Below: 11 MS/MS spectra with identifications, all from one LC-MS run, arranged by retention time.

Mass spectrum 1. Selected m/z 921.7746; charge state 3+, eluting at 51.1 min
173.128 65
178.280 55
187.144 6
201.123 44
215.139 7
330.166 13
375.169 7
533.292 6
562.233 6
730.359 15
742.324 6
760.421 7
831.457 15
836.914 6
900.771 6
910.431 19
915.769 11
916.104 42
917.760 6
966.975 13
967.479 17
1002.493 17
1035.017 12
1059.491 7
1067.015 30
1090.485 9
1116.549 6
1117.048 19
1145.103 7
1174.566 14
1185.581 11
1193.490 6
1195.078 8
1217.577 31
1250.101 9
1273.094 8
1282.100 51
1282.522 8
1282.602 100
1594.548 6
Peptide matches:
1. TVESDVEALM[Oxidation]NVNRDNEALNSEAVK	confident
Error: -0.3 ppm | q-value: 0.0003
What each peak is:
* 173.13 = a(2)+
* 201.12 = b(2)+
* 330.17 = b(3)+
* 375.17 = int(LM[Oxidation]N)
* 533.29 = y(5)+
* 730.36 = y(13)++
* 742.32 = b(7)-H2O+
* 760.42 = y(7)+
* 831.46 = y(8)+
* 836.91 = y(15)++
* 910.43 = y(16)++
* 915.77 = precursor-H2O+++
* 916.10 = precursor-NH3+++
* 966.98 = y(17)++
* 967.48 = y(17)++ isotope
* 1002.49 = y(18)++
* 1035.02 = y(19)-CH4SO++
* 1067.02 = y(19)++
* 1116.55 = y(20)++
* 1185.58 = y(22)-CH4SO++
* 1217.58 = y(22)++
* 1250.10 = y(23)-CH4SO++
* 1273.09 = y(23)-H2O++
* 1282.10 = y(23)++
* 1282.60 = y(23)++ isotope

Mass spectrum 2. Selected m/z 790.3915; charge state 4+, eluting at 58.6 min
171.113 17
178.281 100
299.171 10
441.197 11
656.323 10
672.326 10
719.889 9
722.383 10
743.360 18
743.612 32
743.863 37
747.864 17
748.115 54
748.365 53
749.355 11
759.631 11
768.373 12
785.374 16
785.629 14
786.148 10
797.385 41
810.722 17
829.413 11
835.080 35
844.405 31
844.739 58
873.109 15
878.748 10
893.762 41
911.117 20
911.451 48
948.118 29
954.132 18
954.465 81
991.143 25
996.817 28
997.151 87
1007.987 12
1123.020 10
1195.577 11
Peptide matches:
1. AVQEDILSSEQHGYYPLYEIQNHSPLK	fairly confident
Error: +0.4 ppm | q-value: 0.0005
What each peak is:
* 171.11 = b(2)+
* 299.17 = b(3)+
* 656.32 = b(6)+
* 719.89 = y(12)++
* 747.86 = y(25)++++
* 748.12 = y(25)++++ isotope
* 748.37 = y(25)++++ 2nd isotope
* 768.37 = y(19)+++
* 797.39 = y(20)+++
* 835.08 = y(21)+++
* 911.12 = y(23)+++
* 911.45 = y(23)+++ isotope
* 954.13 = y(24)+++
* 996.82 = y(25)+++
* 997.15 = y(25)+++ isotope
* 1195.58 = y(20)++

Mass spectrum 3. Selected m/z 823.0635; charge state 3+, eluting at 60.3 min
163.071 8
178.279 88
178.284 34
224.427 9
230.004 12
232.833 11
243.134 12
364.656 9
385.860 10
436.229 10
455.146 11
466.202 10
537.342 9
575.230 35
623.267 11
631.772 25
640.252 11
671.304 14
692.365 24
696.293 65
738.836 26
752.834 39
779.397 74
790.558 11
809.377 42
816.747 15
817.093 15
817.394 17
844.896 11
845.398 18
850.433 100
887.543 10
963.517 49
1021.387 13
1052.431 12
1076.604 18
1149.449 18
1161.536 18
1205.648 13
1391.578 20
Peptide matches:
1. LYHM[Oxidation]SEDEQLELLASDGM[Oxidation]LIK	fairly confident
Error: +1.2 ppm | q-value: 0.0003
What each peak is:
* 243.13 = int(LE)
* 575.23 = b(9)++
* 631.77 = b(10)++
* 692.37 = y(6)+
* 696.29 = b(11)++
* 752.83 = b(12)++
* 779.40 = y(7)+
* 809.38 = b(13)++
* 817.39 = precursor-NH3+++
* 844.90 = b(14)++
* 845.40 = b(14)++ isotope
* 850.43 = y(8)+
* 963.52 = y(9)+
* 1021.39 = b(8)+
* 1076.60 = y(10)+
* 1149.45 = b(9)+
* 1205.65 = y(11)+
* 1391.58 = b(11)+

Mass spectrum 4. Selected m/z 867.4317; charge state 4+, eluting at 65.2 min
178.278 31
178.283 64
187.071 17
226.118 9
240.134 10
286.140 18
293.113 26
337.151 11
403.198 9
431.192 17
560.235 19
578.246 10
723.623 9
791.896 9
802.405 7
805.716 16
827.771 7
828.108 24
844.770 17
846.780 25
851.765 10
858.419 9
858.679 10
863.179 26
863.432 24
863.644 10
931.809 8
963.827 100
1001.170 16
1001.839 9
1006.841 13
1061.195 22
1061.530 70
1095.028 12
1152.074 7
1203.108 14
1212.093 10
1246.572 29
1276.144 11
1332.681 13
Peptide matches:
1. EGVYEPQLFTVSSKEELVGKPESFYNQFSK	fairly confident
Error: -0.1 ppm | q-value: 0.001
What each peak is:
* 187.07 = b(2)+
* 286.14 = b(3)+
* 431.19 = b(4)-H2O+
* 560.24 = b(5)-H2O+
* 578.25 = b(5)+
* 863.18 = precursor-NH3++++
* 863.43 = precursor-NH3++++ isotope
* 963.83 = y(25)+++
* 1006.84 = y(26)+++
* 1061.20 = y(27)+++
* 1061.53 = y(27)+++ isotope
* 1152.07 = y(20)++
* 1246.57 = y(10)+
* 1276.14 = y(22)++
* 1332.68 = y(23)++

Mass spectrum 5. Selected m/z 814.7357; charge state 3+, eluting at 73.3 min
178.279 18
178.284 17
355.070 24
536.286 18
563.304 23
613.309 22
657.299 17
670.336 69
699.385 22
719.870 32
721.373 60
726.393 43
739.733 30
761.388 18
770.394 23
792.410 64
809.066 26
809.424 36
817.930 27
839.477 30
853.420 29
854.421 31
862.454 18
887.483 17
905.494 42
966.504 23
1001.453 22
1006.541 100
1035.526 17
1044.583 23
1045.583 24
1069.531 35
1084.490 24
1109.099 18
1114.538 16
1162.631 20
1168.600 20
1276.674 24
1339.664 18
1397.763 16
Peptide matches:
1. HQIYDPVLSFQLM[Oxidation]NGFTLM[Oxidation]R	fairly confident
Error: -0.8 ppm | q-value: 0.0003
What each peak is:
* 536.29 = y(4)+
* 657.30 = b(5)+
* 721.37 = b(12)++
* 809.07 = precursor-NH3+++
* 853.42 = b(7)+
* 854.42 = y(7)+
* 966.50 = b(8)+
* 1001.45 = y(8)+
* 1035.53 = b(9)-H2O+
* 1114.54 = y(9)+

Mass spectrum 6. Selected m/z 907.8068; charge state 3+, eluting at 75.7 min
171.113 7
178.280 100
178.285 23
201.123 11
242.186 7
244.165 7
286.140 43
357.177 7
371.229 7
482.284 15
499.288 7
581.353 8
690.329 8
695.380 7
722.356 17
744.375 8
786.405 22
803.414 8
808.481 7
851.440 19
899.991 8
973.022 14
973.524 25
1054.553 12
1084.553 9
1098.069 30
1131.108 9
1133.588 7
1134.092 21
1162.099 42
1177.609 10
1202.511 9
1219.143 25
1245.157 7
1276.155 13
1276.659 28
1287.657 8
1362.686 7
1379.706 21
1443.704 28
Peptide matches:
1. AVDLGASYFILKPFDM[Oxidation]ENLVGHIR	confident
Error: -0.4 ppm | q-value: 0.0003
What each peak is:
* 171.11 = b(2)+
* 242.19 = int(LK)
* 286.14 = b(3)+
* 357.18 = int(ENL)
* 482.28 = y(4)+
* 581.35 = y(5)+
* 722.36 = y(12)++
* 786.41 = y(13)++
* 808.48 = y(7)+
* 973.02 = y(16)++
* 973.52 = y(16)++ isotope
* 1054.55 = y(17)++
* 1084.55 = y(9)+
* 1098.07 = y(18)++
* 1133.59 = y(19)++
* 1162.10 = y(20)++
* 1276.16 = y(22)++
* 1276.66 = y(22)++ isotope
* 1379.71 = y(12)-CH4SO+
* 1443.70 = y(12)+

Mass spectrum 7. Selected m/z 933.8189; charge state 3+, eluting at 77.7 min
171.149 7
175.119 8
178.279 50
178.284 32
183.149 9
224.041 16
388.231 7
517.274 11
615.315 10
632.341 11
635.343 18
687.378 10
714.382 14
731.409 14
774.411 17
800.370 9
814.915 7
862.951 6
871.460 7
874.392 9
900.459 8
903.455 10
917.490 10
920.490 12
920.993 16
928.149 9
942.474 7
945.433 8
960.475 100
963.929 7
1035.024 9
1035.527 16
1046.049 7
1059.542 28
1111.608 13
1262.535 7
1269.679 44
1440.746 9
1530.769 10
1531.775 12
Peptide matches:
1. VVANTFVWTGGVQGNPLVGESGLEVNR	confident
Error: -0.1 ppm | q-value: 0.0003
What each peak is:
* 171.15 = a(2)+
* 175.12 = y(1)+
* 388.23 = y(3)+
* 517.27 = y(4)+
* 615.32 = b(6)-NH3+
* 632.34 = b(6)+
* 635.34 = y(12)++
* 687.38 = y(6)+
* 714.38 = b(7)-NH3+
* 731.41 = b(7)+
* 774.41 = y(7)+
* 862.95 = y(17)++
* 900.46 = b(8)-NH3+
* 903.46 = y(8)+
* 917.49 = b(8)+
* 928.15 = precursor-NH3+++
* 960.48 = y(9)+
* 1035.02 = y(20)++
* 1035.53 = y(20)++ isotope
* 1059.54 = y(10)+
* 1269.68 = y(12)+
* 1440.75 = y(14)+
* 1530.77 = b(15)+
* 1531.78 = b(15)+ isotope

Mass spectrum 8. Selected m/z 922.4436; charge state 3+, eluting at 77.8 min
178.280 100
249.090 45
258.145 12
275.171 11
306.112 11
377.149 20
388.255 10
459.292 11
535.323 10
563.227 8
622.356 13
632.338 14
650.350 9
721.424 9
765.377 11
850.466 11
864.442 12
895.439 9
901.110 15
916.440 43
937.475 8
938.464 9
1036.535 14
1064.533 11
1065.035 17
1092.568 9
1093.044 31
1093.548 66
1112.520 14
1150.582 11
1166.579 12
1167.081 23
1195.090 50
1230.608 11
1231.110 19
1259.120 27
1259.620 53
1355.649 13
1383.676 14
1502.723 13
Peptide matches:
1. M[+15.9949]TGAGFGGC[+71.0371]TISIVKDEFVDDFIQK	fairly confident
What each peak is:
* 249.09 = b(2)+
* 258.15 = y(2)-NH3+
* 275.17 = y(2)+
* 306.11 = b(3)+
* 377.15 = b(4)+
* 388.26 = y(3)+
* 535.32 = y(4)+
* 563.23 = b(6)-H2O+
* 632.34 = y(5)-H2O+
* 650.35 = y(5)+
* 765.38 = y(6)+
* 864.44 = y(7)+
* 901.11 = precursor-CH4SO+++
* 916.44 = precursor-H2O+++
* 1064.53 = y(18)++
* 1065.04 = y(18)++ isotope
* 1093.04 = y(19)++
* 1166.58 = y(20)++
* 1167.08 = y(20)++ isotope
* 1195.09 = y(21)++
* 1230.61 = y(22)++
* 1231.11 = y(22)++ isotope
* 1259.12 = y(23)++
* 1259.62 = y(23)++ isotope
* 1383.68 = y(11)+
Another precursor seems to contribute: RPEQPSIEVNLFDFDQEVYGAAIK (3+, m/z 922.47): y(5)+ 459.29, y(6)+ 622.36, y(7)+ 721.42, y(8)+ 850.47, b(8)+ 937.48, b(9)+ 1036.54, y(10)+ 1093.55, b(10)+ 1150.58, y(12)+ 1355.65, y(13)+ 1502.72

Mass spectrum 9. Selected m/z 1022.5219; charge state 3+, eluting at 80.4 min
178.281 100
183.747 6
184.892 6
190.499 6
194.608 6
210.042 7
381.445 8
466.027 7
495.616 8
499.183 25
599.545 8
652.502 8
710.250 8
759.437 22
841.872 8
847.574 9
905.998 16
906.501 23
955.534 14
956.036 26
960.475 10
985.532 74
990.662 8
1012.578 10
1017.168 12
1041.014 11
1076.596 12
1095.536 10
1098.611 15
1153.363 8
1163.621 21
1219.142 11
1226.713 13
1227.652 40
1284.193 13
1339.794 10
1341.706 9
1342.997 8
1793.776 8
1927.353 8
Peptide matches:
1. YGYDIQC[+71.0371]EIVGEDGIIKLPEPSSISLR	fairly confident
What each peak is:
* 499.18 = b(4)+
* 759.44 = y(7)+
* 906.00 = y(17)++
* 906.50 = y(17)++ isotope
* 955.53 = y(18)++
* 956.04 = y(18)++ isotope
* 985.53 = y(9)+
* 1041.01 = b(18)++
* 1076.60 = y(20)++
* 1098.61 = y(10)+
* 1163.62 = y(21)++
* 1219.14 = y(22)-NH3++
* 1226.71 = y(11)+
* 1227.65 = y(22)++
* 1284.19 = y(23)++
* 1339.79 = y(12)+
* 1341.71 = y(24)++

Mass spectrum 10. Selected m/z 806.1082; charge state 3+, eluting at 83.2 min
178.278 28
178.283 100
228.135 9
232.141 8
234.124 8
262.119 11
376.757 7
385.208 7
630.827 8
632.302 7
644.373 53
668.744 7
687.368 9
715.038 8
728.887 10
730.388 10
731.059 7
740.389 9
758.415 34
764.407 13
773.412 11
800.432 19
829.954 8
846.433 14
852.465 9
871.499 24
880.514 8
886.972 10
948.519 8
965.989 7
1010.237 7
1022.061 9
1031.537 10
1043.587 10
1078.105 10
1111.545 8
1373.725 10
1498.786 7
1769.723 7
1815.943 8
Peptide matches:
1. NFLTEEVKGELLTALNPTTIGR	fairly confident
Error: +0.8 ppm | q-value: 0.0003
What each peak is:
* 228.14 = int(LN)
* 232.14 = y(2)+
* 234.12 = a(2)+
* 262.12 = b(2)+
* 630.83 = b(11)++
* 644.37 = y(6)+
* 687.37 = b(12)++
* 728.89 = b(13)-H2O++
* 758.42 = y(7)+
* 764.41 = b(14)-H2O++
* 773.41 = b(14)++
* 800.43 = precursor-NH3+++
* 829.95 = b(15)++
* 871.50 = y(8)+
* 886.97 = b(16)++
* 1043.59 = y(10)+
* 1078.11 = y(20)++
* 1373.73 = b(12)+

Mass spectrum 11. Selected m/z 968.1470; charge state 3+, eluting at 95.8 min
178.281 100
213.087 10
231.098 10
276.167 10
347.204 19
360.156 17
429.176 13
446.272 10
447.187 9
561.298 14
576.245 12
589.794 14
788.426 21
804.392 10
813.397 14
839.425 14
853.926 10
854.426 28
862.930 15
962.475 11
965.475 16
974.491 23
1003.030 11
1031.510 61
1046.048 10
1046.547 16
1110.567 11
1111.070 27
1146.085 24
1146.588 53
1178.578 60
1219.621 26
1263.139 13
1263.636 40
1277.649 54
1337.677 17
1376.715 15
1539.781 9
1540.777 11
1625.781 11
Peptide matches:
1. ETFSFAESTILHYVVFGGENLDVATR	confident
Error: +0.2 ppm | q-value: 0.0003
What each peak is:
* 213.09 = b(2)-H2O+
* 231.10 = b(2)+
* 276.17 = y(2)+
* 347.20 = y(3)+
* 360.16 = b(3)-H2O+
* 446.27 = y(4)+
* 447.19 = b(4)-H2O+
* 561.30 = y(5)+
* 589.79 = y(11)++
* 788.43 = y(7)+
* 804.39 = b(14)-H2O++
* 813.40 = b(14)++
* 853.93 = b(15)-H2O++
* 862.93 = b(15)++
* 962.48 = precursor-NH3+++
* 974.49 = y(9)+
* 1031.51 = y(10)+
* 1046.05 = y(19)++
* 1046.55 = y(19)++ isotope
* 1110.57 = y(20)++
* 1111.07 = y(20)++ isotope
* 1146.09 = y(21)++
* 1146.59 = y(21)++ isotope
* 1178.58 = y(11)+
* 1219.62 = y(22)++
* 1263.14 = y(23)++
* 1277.65 = y(12)+
* 1376.72 = y(13)+
* 1539.78 = y(14)+
* 1540.78 = y(14)+ isotope
* 1625.78 = b(14)+

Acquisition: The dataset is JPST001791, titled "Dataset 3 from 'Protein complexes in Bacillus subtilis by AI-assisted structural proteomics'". Sampled organism(s): Bacillus subtilis subsp. subtilis str. 168. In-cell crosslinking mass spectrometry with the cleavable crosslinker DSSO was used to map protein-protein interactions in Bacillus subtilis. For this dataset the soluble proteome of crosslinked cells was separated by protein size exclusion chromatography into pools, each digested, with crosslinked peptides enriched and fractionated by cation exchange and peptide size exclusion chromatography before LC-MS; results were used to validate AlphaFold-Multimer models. Proteins were digested with trypsin. The experiment used Orbitrap Fusion Lumos as its mass spectrometer.